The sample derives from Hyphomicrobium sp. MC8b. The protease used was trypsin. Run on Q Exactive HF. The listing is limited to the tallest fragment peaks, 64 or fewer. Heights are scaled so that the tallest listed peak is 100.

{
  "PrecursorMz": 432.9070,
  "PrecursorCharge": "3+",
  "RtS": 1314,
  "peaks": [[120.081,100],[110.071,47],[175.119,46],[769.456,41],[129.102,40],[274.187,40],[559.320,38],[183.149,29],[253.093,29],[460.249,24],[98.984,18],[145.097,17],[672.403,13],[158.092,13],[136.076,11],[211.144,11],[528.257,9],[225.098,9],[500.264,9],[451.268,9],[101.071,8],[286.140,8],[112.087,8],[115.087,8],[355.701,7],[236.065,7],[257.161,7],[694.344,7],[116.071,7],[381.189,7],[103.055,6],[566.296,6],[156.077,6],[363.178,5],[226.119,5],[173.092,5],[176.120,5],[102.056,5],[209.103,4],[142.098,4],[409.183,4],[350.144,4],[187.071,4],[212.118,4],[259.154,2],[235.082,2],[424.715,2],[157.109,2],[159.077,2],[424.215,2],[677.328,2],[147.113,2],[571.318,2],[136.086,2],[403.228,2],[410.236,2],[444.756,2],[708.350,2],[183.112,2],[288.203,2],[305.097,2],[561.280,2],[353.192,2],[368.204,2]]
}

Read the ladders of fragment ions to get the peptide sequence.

The precursor appears at m/z 432.9070 with charge 3+; its neutral mass is 1295.699 Da.

We read the y series from the C-terminus, starting from water plus a proton (19.018):
y1 175.119: +156.101 = R
y2 274.187: +99.068 = V
y3 403.228: +129.041 = E
y4 460.249: +57.021 = G
y5 559.320: +99.071 = V
y6 672.403: +113.083 = L/I
y7 769.456: +97.053 = P
Subtract the last y ion from the whole peptide (MH+): 527.25 = an open gap

Result: (527.25 Da)PLVGEVR, incomplete where a mass is shown. L is written for L/I.

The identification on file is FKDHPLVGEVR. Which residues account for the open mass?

Gap 527.25 -> FKDH (527.249)
Peptide mass: 1295.699 Da (calculated).

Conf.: secure, 98%
Explained peaks: 175.119: y1 | 274.187: y2 | 403.228: y3 | 460.249: y4 | 559.320: y5 | 672.403: y6 | 769.456: y7 | 528.257: b4 | 157.109: y1-H2O | 158.092: y1-NH3 | 257.161: y2-NH3 | 444.756: y8-H2O 2+ | 500.264: a4 | 159.077: GE-CO internal | 183.149: PL-CO internal | 187.071: GE internal | 211.144: PL internal | 225.098: DH-CO internal | 253.093: DH internal | 286.140: VGE internal | 350.144: DHP internal | 381.189: KDH internal | 102.056: imm. E | 110.071: imm. H | 112.087: imm. R-NH3 | 120.081: imm. F | 176.120: y1 isotope